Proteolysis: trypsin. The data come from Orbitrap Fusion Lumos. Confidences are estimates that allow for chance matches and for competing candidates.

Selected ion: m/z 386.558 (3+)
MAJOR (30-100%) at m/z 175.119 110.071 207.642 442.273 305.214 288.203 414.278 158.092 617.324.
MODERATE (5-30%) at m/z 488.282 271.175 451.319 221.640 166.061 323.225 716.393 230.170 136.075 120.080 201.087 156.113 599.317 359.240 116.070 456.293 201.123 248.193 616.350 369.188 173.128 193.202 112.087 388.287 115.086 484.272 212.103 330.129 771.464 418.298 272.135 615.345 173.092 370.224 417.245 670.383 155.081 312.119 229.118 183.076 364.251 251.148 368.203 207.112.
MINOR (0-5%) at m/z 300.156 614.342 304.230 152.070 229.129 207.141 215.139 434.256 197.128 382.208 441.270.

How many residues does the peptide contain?
It contains 7 residues.

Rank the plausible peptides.
1. [TMTpro]-HVEAELR - 0.95

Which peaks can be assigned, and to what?
175.12 y1 | 288.20 y2 | 417.25 y3 | 488.28 y4 | 617.32 y5 | 716.39 y6 | 442.27 b1 | 221.64 b1^2+ | 271.18 b2^2+ | 670.38 b3 | 158.09 y1-NH3 | 599.32 y5-H2O | 414.28 a1 | 173.09 EA-CO internal | 183.08 EA-H2O internal | 201.09 EA internal | 201.12 VE-CO internal | 229.12 VE internal | 300.16 VEA internal | 312.12 EAE-H2O internal | 330.13 EAE internal | 110.07 imm H | 112.09 imm R-NH3 | 305.21 cleaved tag